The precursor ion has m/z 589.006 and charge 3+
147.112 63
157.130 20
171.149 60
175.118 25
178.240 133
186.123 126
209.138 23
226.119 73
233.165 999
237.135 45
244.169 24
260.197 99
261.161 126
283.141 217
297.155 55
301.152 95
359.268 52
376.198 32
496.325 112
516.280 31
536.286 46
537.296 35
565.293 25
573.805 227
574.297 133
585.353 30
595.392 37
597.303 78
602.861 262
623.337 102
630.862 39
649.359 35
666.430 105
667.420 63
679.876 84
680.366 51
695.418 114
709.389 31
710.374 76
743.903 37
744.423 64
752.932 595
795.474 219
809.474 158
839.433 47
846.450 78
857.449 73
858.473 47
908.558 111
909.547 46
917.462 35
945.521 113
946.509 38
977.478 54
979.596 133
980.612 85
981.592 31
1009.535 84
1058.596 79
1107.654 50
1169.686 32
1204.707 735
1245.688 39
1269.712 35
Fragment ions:
* 147.112 = y1
* 260.197 = y2
* 359.268 = y3
* 496.325 = y4
* 595.392 = y5
* 666.430 = y6
* 795.474 = y7
* 908.558 = y8
* 979.596 = y9
* 1107.654 = y10
* 1204.707 = y11
* 602.861 = y11 2+
* 695.418 = y13 2+
* 752.932 = y14 2+
* 809.474 = y15 2+
* 261.161 = b2
* 857.449 = b8
* 744.423 = y14-NH3 2+
* 839.433 = b8-H2O
* 233.165 = a2
* 186.123 = internal GK
* 209.138 = internal VH-CO
* 226.119 = internal PQ
* 237.135 = internal VH
* 297.155 = internal PQA
* 301.152 = internal N(+0.98)GK
Suggested sequence: FIN(+0.98)GKPQAIEAVHVIK (confidence 99%)
Modified residues: deamidation on N3
Chemical formula: C82H133N21O22
Theoretical neutral mass: 1763.9934 Da
Share of listed intensity explained: 65%
Backbone bonds with an ion: 14 of 15
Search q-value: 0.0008
Residues whose order the peaks leave open: G4-K5

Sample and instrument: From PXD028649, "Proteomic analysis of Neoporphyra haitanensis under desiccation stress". Source organism: Pyropia haitanensis. The study asks how the intertidal red alga Neoporphyra haitanensis responds at the protein level to desiccation and rehydration cycling. Thalli were air-dried to set relative water contents and then rehydrated. These runs compare fully hydrated thalli with thalli dried to 5% relative water content, using label-free proteomics. Recorded for this sample: material: thalli; treatment: desiccation to 5% relative water content. Protease for the digest: trypsin. The fragmentation method was HCD, and the measurements were made on Orbitrap Fusion Lumos.